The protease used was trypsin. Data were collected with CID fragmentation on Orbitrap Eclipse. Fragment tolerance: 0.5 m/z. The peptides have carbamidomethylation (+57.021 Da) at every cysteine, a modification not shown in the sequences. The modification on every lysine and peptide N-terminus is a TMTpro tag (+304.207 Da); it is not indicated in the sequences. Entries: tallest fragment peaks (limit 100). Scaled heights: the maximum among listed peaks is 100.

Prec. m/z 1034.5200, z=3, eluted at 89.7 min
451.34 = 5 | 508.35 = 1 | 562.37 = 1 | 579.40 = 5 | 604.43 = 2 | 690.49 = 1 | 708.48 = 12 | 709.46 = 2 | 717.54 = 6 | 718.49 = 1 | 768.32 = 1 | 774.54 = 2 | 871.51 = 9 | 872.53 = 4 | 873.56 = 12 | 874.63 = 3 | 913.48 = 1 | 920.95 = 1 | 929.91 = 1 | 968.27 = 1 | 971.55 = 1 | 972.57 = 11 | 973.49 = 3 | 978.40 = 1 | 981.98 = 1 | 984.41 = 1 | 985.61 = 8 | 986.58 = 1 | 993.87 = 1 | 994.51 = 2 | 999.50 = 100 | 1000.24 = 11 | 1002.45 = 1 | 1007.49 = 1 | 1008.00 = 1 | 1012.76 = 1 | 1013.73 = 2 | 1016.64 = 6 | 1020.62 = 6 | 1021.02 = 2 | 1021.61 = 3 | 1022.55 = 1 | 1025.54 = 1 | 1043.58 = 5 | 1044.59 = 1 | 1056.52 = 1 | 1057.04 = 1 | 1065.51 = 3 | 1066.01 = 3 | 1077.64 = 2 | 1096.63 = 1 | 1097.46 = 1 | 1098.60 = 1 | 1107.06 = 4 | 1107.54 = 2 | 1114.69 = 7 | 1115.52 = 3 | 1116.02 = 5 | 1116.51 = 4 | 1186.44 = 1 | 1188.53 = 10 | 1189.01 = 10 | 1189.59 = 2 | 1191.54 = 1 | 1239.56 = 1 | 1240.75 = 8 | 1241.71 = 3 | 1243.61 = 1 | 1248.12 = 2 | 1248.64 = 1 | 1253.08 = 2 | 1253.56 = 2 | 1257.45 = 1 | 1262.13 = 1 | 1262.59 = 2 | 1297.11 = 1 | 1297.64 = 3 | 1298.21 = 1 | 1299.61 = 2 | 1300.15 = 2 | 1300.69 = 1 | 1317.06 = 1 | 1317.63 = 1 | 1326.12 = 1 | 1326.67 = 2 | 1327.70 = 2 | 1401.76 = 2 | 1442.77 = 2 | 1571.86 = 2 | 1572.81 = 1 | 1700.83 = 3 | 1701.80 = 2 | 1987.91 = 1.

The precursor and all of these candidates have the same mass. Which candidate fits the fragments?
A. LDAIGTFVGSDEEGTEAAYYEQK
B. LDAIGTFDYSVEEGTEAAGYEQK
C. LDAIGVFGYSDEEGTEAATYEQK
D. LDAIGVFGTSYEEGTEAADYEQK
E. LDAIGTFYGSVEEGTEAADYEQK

C, which is LDAIGVFGYSDEEGTEAATYEQK. The b and y ions that match come to 8 for A, 10 for B, 22 for C, 14 for D and 10 for E.

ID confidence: 99%
Interpreted peaks:
451.34: y1
579.40: y2
708.48: y3
871.51: y4
972.57: y5
1043.58: y6
1114.69: y7
717.54: b4
873.56: b6
1020.62: b7
1077.64: b8
1240.75: b9
1571.86: b12
1700.83: b13
1065.51: b18^2+
1116.02: b19^2+
985.61: b16-H2O^2+
1021.02: b17-H2O^2+
1188.53: b20-H2O^2+
709.46: y3 isotope
718.49: b4 isotope
872.53: y4 isotope
874.63: b6 isotope
973.49: y5 isotope
1044.59: y6 isotope
1115.52: y7 isotope
1241.71: b9 isotope
1572.81: b12 isotope
1701.80: b13 isotope